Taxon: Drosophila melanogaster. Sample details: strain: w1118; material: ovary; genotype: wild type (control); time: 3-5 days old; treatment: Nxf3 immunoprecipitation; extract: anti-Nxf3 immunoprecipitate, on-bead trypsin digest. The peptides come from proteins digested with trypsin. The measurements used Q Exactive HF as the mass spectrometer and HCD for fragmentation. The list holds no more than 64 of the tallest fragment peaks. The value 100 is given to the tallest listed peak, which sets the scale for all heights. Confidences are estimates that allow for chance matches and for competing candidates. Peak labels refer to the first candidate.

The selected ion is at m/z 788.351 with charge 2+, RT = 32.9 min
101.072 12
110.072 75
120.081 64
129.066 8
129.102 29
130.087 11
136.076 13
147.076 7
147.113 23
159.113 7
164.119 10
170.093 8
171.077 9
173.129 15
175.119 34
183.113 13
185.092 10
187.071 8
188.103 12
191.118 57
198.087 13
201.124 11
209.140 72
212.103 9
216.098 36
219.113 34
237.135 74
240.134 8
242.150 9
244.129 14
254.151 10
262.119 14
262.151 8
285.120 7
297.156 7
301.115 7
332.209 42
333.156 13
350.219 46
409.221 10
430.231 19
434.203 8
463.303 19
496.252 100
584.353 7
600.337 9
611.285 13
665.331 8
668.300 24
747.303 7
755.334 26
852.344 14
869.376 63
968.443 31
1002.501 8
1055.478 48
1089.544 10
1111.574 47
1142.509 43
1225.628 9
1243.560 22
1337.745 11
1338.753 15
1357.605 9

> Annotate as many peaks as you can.
- y1, 175.119
- y2, 262.151
- y3, 409.221
- y4, 496.252
- y5, 611.285
- y6, 668.300
- y7, 755.334
- y8, 869.376
- y9, 968.443
- y10, 1055.478
- y11, 1142.509
- y12, 1243.560
- y13, 1357.605
- b2, 219.113
- b3, 333.156
- b4, 434.203
- y8-NH3, 852.344
- a2, 191.118
- int NT-CO, 188.103
- int NT-H2O, 198.087
- int NT, 216.098
- int FN, 262.119
- Imm-F, 120.081

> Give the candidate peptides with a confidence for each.
AFNTSSVNSGN(+0.98)SFSR
Confidence: 90%

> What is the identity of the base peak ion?
The ion at m/z 496.252 is y4, corresponding to the last 4 residues (SFSR), charge 1+.

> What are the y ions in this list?
y1, y2, y3, y4, y5, y6, y7, y8, y9, y10, y11, y12 and y13.